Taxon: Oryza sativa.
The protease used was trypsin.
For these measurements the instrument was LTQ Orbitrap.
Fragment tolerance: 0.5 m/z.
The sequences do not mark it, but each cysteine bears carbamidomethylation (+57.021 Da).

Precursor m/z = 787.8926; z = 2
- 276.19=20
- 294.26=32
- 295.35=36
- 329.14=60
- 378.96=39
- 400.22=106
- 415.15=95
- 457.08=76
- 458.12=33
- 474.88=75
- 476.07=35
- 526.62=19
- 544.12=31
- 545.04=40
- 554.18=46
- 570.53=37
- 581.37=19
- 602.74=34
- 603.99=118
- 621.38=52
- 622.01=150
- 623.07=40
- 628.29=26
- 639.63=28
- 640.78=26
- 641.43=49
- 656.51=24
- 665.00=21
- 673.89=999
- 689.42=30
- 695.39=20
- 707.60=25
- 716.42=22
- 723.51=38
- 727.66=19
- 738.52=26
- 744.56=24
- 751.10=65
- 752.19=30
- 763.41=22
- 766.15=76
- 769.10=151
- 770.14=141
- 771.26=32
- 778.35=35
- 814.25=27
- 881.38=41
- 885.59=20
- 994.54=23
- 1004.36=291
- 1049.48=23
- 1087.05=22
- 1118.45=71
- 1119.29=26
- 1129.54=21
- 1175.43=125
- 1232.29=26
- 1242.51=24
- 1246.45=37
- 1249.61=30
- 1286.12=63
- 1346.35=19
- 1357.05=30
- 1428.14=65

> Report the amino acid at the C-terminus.
That is lysine (K).

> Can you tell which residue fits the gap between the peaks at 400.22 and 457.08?
The step is 56.86; glycine (G) has residue mass 57.02 and matches it.

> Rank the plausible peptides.
[Acetyl]-SQAAGNPYAAELAAAK (confident)

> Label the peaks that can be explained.
y10 = 1004.36, y11 +N = 1118.45, y12 +G = 1175.43, y13 +A = 1246.45, b3 +[Acetyl]-SQA = 329.14, b4 +A = 400.22, b5 +G = 457.08, b6-17 = 554.18, b8-17 = 814.25, y11 M+1 = 1119.29

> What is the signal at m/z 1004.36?
What appears at m/z 1004.36 is y10, namely the last 10 residues (PYAAELAAAK), charge 1+.

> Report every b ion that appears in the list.
b3, b4 and b5.

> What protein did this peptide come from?
3'(2'),5'-bisphosphate nucleotidase (Os12g0183300, Q2QWT4), residues 2 to 17.

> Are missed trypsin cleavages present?
None were missed.